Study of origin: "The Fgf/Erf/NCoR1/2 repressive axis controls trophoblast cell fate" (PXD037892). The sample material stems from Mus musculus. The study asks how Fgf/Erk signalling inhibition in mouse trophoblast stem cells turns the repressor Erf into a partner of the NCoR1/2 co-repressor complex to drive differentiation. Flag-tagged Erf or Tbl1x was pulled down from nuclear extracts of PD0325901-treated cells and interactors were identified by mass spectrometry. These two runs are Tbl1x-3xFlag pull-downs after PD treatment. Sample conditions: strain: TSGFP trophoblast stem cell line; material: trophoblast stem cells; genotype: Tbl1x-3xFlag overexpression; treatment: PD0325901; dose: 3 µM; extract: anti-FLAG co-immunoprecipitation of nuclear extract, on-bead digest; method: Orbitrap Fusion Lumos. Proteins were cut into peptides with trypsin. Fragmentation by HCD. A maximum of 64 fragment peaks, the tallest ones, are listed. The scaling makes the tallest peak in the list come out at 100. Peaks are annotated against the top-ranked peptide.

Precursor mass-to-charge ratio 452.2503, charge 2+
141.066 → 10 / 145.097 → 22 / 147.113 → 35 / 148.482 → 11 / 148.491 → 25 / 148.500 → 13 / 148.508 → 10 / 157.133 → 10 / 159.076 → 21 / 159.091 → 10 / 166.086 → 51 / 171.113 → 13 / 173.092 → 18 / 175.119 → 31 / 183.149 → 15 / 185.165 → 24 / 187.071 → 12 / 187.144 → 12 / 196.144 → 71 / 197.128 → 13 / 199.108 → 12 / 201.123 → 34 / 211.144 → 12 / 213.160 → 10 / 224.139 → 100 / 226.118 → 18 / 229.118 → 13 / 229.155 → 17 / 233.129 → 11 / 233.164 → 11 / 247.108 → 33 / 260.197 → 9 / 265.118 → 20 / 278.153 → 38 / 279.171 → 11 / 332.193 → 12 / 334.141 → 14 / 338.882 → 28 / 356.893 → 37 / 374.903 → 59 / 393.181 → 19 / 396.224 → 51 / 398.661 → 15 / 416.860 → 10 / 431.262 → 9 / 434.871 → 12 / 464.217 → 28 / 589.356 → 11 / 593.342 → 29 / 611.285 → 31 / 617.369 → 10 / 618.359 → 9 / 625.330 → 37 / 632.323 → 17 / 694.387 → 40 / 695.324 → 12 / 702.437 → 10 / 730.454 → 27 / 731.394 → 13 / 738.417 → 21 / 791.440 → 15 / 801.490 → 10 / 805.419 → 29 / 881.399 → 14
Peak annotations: none made
First choice: not identified
Precursor neutral mass: 902.486 Da